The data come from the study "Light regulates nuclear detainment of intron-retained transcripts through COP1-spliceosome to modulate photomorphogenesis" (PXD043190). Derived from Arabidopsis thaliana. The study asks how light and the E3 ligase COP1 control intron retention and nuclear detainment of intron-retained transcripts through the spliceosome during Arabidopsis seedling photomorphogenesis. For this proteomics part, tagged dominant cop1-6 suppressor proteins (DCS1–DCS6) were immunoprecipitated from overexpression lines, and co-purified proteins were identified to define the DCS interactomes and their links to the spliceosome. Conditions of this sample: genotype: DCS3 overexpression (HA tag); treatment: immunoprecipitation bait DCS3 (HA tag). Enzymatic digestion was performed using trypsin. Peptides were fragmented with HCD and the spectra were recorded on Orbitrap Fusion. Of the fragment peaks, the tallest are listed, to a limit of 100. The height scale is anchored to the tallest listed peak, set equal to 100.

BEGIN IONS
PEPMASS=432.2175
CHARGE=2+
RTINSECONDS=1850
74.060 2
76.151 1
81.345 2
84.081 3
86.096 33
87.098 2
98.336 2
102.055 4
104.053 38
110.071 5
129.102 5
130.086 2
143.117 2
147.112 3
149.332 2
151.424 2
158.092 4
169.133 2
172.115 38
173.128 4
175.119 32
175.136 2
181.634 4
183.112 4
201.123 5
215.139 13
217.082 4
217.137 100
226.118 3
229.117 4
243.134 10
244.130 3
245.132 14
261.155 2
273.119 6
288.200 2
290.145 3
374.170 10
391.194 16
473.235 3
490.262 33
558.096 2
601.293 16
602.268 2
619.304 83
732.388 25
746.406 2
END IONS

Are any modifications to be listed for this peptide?
No, none.

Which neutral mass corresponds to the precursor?
That works out to 862.420 Da: (m/z − 1.00728) × 2.

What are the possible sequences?
MLEVTDR
P(correct): 99%

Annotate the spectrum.
175.12 y1 | 290.15 y2 | 391.19 y3 | 490.26 y4 | 619.30 y5 | 732.39 y6 | 245.13 b2 | 374.17 b3 | 158.09 y1-NH3 | 273.12 y2-NH3 | 601.29 y5-H2O | 217.14 a2 | 173.13 internal VT-CO | 183.11 internal VT-H2O | 201.12 internal VT | 215.14 internal LE-CO | 217.08 internal TD | 229.12 internal EV | 243.13 internal LE | 74.06 immonium T | 86.10 immonium L/I | 102.06 immonium E | 104.05 immonium M | 87.10 immonium L/I 13C